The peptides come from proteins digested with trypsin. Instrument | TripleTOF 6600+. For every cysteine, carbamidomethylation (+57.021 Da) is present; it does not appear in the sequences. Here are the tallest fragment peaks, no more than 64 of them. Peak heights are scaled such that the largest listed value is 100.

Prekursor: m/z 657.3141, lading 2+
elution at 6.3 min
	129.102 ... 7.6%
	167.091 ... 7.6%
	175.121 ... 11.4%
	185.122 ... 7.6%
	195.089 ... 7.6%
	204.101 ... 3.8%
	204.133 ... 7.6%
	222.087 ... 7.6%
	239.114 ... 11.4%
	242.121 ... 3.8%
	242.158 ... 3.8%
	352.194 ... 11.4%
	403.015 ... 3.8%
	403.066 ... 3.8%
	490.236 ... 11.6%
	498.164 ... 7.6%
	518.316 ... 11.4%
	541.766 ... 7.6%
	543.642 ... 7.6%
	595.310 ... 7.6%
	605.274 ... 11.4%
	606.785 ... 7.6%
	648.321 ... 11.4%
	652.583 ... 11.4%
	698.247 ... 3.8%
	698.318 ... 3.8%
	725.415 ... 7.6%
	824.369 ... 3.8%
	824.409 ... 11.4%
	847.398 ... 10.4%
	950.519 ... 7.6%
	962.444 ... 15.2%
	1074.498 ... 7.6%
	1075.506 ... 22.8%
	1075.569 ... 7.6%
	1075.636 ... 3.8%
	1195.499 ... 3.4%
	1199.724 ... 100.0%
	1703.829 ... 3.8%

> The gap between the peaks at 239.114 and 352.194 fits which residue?
Between the peaks lies a gap of 113.080, matching leucine or isoleucine (L/I), for which the residue mass is 113.084.

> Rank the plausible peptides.
THIDKGGDWER
Match probability: 0.99

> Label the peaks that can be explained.
1075.506 y9; 962.444 y8; 490.236 y3; 175.121 y1; 239.114 b2; 352.194 b3; 605.274 y4; 648.321 precursor-H2O 2+; 847.398 y7; 595.310 b5; 606.785 y10 2+; 824.369 b8

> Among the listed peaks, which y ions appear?
y1, y3, y4, y7, y8, y9 and y10.

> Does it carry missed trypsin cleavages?
1 altogether: after K5.